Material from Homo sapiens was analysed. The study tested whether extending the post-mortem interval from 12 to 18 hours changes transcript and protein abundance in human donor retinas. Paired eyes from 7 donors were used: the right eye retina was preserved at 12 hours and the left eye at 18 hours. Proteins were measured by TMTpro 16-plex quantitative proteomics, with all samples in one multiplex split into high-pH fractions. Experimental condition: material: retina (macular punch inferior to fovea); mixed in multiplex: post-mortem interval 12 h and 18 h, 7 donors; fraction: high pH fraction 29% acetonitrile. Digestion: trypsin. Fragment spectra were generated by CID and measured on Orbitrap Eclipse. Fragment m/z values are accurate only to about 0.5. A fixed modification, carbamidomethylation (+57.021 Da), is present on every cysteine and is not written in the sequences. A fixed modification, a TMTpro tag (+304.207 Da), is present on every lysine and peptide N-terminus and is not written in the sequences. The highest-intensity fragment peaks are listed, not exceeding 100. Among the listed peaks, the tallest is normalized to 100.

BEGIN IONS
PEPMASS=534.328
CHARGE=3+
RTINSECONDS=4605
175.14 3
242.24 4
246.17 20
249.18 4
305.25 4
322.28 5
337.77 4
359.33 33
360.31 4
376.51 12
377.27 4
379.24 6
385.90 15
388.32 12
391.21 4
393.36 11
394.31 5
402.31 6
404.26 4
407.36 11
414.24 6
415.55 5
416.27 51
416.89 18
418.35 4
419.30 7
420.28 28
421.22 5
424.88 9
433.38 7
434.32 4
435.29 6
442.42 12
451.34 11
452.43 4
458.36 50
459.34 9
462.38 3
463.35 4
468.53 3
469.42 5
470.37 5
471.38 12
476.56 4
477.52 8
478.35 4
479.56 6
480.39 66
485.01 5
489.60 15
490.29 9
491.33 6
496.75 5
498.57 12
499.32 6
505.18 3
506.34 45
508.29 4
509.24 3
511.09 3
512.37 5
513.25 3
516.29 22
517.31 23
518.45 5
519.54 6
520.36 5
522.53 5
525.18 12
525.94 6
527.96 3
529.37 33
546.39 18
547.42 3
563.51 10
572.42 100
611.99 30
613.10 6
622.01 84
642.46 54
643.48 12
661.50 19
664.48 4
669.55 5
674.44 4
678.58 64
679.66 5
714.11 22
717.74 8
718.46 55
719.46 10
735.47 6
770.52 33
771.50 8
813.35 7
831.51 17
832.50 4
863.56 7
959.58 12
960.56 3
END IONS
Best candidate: AGLN[Deamidated]GLQLAVLAR 0.95
Calculated monoisotopic mass: 1599.9633 Da
Explained intensity: 61%
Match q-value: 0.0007
From protein: ATPase WRNIP1 (WRNIP1, Q96S55)
Protein positions: 442-454
Order not shown by the fragments: A1-L3
Peak annotations: 175.14 [y1], 246.17 [y2], 359.33 [y3], 458.36 [y4], 529.37 [y5], 642.46 [y6], 770.52 [y7], 385.90 [y7(2+)], 442.42 [y8(2+)], 546.39 [b3], 661.50 [b4], 718.46 [b5], 831.51 [b6], 416.27 [b6(2+)], 959.58 [b7], 480.39 [b7(2+)], 572.42 [b9(2+)], 622.01 [b10(2+)], 678.58 [b11(2+)], 714.11 [b12(2+)], 512.37 [y5-17], 407.36 [b6-18(2+)], 563.51 [b9-18(2+)], 360.31 [y3 M+1], 459.34 [y4 M+1], 547.42 [b3 M+1], 643.48 [y6 M+1], 719.46 [b5 M+1], 771.50 [y7 M+1], 832.50 [b6 M+1], 960.56 [b7 M+1]